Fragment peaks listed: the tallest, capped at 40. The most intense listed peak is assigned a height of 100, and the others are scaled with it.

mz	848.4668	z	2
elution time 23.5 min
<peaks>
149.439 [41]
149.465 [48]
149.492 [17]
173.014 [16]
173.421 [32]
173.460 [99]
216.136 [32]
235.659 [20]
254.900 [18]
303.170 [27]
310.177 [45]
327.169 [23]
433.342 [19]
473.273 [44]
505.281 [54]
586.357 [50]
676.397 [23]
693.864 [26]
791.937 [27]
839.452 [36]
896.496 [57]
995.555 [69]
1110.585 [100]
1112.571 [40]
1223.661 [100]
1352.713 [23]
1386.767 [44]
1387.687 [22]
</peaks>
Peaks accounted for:
m/z 310.18: y2 +YK
m/z 896.50: y7
m/z 995.56: y8 +V
m/z 1110.59: y9 +D
m/z 1223.66: y10 +I
m/z 791.94: y14^2+
m/z 473.27: b5
m/z 586.36: b6 +I
m/z 1386.77: b13
m/z 327.17: b4-H2O
m/z 216.14: SK internal
m/z 303.17: SSK internal
Peptide: LGSSKIDVTSRLEYK
Confidence in the match: good
Modifications: none
Calculated mass: 1694.9203 Da
Intensity explained: 54%
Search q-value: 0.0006
Protein's organism: Fusobacterium nucleatum
Measured neutral mass: 1694.919 Da
Order not fixed by the main ion series: G2-K5, T9-E13, Y14-K15

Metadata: The sample under study is from Fusobacterium nucleatum subsp. nucleatum ATCC 23726. Peptides were generated by digestion with trypsin. Spectra from Orbitrap Fusion, fragmentation method HCD.